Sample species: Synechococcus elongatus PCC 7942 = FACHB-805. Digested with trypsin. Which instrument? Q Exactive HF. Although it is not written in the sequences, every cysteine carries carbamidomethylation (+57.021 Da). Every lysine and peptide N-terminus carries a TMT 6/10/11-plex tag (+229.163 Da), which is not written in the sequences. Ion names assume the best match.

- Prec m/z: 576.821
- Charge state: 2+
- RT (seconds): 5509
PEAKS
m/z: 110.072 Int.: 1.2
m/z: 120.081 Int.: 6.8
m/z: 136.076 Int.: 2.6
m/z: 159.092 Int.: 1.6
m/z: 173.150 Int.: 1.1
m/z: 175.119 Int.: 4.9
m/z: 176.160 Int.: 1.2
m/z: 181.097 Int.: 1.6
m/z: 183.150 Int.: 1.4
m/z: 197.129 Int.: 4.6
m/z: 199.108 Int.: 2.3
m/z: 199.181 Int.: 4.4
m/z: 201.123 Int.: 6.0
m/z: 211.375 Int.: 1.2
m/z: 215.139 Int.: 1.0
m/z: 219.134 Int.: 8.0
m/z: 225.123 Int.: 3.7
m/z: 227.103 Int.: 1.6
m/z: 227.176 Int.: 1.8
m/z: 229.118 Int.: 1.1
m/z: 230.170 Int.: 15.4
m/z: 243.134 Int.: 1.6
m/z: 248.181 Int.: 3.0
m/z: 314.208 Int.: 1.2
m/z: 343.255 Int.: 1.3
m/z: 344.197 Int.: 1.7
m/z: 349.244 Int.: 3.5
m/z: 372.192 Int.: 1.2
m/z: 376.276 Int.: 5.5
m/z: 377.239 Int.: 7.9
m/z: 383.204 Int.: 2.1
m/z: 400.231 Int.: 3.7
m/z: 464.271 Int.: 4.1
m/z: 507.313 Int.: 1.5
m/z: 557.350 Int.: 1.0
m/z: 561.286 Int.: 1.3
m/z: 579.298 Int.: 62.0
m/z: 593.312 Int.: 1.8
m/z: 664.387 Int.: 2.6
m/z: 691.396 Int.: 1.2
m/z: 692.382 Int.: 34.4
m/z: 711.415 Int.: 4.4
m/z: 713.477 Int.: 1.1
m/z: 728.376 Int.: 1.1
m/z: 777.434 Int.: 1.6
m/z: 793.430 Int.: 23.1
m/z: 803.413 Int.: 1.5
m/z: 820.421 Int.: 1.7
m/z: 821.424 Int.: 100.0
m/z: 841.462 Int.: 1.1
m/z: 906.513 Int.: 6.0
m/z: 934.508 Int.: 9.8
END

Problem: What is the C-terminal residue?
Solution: Serine, written S.

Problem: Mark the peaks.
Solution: {"y2": 219.134, "b1": 377.239, "b2": 464.271, "b3": 579.298, "b4": 692.382, "b5": 821.424, "b6": 934.508, "y2-18": 201.123, "y3-18": 314.208, "b3-18": 561.286, "b5-18": 803.413, "a1": 349.244, "a4": 664.387, "a5": 793.430, "a6": 906.513, "int(LL-28)": 199.181, "int(LE-28)": 215.139, "int(LE-18)": 225.123, "int(LL)": 227.176, "int(DL)": 229.118, "int(LE)": 243.134, "imm F": 120.081, "intact tag": 230.170}

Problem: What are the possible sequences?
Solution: FSDLELLS, 99%

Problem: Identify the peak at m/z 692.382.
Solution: For m/z 692.382, the assignment is b4: the first 4 residues (FSDL), charge 1+.